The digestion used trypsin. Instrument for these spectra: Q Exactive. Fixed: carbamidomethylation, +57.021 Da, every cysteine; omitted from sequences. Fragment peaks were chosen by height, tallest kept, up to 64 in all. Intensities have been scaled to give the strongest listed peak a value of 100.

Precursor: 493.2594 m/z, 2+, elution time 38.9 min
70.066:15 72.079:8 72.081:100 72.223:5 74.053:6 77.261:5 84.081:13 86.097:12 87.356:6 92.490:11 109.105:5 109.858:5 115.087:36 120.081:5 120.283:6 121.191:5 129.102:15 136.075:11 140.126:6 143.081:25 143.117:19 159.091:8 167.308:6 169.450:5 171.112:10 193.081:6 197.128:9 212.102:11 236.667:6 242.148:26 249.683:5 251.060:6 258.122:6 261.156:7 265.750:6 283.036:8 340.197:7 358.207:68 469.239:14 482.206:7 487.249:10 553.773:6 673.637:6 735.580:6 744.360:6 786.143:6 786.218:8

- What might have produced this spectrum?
  AAVAWEPNK, firm

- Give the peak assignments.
  Imm-P = 70.07 | Imm-V = 72.08 | Imm-K-NH3 = 84.08 | a2+ = 115.09 | y1-H2O+ = 129.10 | b2+ = 143.08 | int. AV-CO = 143.12 | Imm-W = 159.09 | int. AV = 171.11 | int. PN = 212.10 | b3+ = 242.15 | int. AW = 258.12 | y2+ = 261.16 | y3-H2O+ = 340.20 | y3+ = 358.21 | y4-H2O+ = 469.24 | y4+ = 487.25 | y6+ = 744.36

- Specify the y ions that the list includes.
  y2, y3, y4 and y6.

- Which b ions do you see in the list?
  b2 and b3.

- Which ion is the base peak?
  m/z 72.081 represents Imm-V, namely the immonium ion of valine.